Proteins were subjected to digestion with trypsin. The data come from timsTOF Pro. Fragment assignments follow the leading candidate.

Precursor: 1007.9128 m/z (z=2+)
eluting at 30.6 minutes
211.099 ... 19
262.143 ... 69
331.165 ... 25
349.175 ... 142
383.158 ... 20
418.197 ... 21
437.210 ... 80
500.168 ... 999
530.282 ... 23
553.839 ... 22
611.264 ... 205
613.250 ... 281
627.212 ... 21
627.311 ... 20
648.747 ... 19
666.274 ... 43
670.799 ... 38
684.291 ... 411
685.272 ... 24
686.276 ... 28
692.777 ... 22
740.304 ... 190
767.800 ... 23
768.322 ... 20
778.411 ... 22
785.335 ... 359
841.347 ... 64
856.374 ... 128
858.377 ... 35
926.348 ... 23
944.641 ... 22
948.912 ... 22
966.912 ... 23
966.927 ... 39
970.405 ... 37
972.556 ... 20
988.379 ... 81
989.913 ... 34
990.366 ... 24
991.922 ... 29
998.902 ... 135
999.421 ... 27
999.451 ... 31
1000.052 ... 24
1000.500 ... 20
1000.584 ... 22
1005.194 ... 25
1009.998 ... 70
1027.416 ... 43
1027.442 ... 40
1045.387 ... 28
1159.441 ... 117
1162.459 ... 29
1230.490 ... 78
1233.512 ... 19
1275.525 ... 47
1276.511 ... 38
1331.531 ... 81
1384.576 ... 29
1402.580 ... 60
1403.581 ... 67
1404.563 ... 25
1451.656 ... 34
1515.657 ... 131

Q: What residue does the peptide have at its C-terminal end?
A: Lysine (K).

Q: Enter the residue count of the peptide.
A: 18 amino acid residues.

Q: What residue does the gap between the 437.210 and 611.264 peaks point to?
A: The distance between the peaks is 174.054, which fits the residue mass of cysteine (C) with propionamide, 174.046.

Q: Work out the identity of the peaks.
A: {"262.143": "y2 +DK", "349.175": "y3 +S", "500.168": "y4 +C[Trioxidation]", "613.250": "y5 +I", "684.291": "y6 +A", "785.335": "y7 +T", "856.374": "y8 +A", "970.405": "y9 +N", "1027.442": "y10 +G", "1275.525": "y12 +TM[Oxidation]", "1404.563": "y13 +E", "437.210": "b4", "611.264": "b5 +C[Propionamide]", "740.304": "b6 +E", "841.347": "b7 +T", "988.379": "b8 +M[Oxidation]", "1045.387": "b9 +G", "1159.441": "b10 +N", "1230.490": "b11 +A", "1331.531": "b12 +T", "666.274": "b12^2+", "1402.580": "b13 +A", "1515.657": "b14 +I", "331.165": "y3-H2O", "768.322": "y7-NH3", "1027.416": "b9-H2O", "1384.576": "b13-H2O", "692.777": "b13-H2O^2+", "1451.656": "b14-CH4SO", "926.348": "b17-NH3^2+", "998.902": "precursor-H2O^2+", "1403.581": "b13 13C"}

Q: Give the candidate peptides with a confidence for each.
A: {"HLDAC[Propionamide]ETM[Oxidation]GNATAIC[Trioxidation]SDK": "good"}

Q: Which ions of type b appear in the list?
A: b4, b5, b6, b7, b8, b9, b10, b11, b12, b13 and b14.

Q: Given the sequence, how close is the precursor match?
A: The m/z should be 1007.9112 in theory, so the error is +1.6 ppm.

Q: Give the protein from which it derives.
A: Plasma membrane calcium-transporting ATPase 3 (ATP2B3, Q16720), residues 457 to 474; it is shared, with other genes numbering 3.